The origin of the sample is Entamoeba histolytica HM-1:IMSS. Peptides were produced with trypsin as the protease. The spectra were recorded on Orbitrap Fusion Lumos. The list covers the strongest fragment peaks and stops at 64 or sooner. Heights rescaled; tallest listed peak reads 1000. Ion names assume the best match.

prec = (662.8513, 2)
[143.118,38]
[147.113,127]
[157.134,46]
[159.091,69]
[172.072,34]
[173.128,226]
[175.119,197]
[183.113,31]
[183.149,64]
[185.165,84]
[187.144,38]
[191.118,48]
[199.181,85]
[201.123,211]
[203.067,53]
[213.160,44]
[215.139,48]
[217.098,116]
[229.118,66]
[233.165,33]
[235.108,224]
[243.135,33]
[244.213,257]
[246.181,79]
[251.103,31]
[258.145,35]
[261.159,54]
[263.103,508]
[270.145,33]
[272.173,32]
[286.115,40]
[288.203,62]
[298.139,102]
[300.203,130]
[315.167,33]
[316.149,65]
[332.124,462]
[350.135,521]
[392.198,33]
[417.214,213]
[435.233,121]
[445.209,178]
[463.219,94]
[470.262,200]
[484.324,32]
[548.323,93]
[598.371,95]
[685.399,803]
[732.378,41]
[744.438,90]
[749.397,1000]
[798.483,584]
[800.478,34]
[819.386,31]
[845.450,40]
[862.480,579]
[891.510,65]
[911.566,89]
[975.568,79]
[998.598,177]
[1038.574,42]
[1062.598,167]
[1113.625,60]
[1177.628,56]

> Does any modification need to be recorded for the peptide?
Yes. Modification list: oxidation on M9.

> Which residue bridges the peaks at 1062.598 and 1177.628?
Gap of 115.030 observed, consistent with residue mass 115.027 for aspartate (D).

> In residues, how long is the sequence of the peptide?
Residue count: 11.

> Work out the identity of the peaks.
y1+ (175.12), y2+ (288.20), y4+ (548.32), y6+ (749.40), y7+ (862.48), y8+ (975.57), y9+ (1062.60), y10+ (1177.63), b2+ (263.10), b3+ (350.14), b4+ (463.22), y4-CH4SO+ (484.32), y5-CH4SO+ (598.37), y6-CH4SO+ (685.40), y6-NH3+ (732.38), y7-CH4SO+ (798.48), y7-NH3+ (845.45), y8-CH4SO+ (911.57), y9-CH4SO+ (998.60), y10-CH4SO+ (1113.63), b3-H2O+ (332.12), b4-H2O+ (445.21), a2+ (235.11), internal-SL-CO (173.13), internal-SL-H2O (183.11), internal-SL (201.12), internal-DS (203.07), internal-DSL-H2O (298.14), internal-ISN (315.17), internal-DSL (316.15)

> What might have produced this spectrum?
1) FDSLISNIM[+15.9949]IR (firm, 99%)

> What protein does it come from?
Calcium-transporting ATPase (EHI_054830, C4M2K1), residues 857 to 867.

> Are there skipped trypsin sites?
There are none.

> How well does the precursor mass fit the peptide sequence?
theoretical_mz=662.8501; error=+1.8 ppm.

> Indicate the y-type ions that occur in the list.
y1, y2, y4, y6, y7, y8, y9 and y10.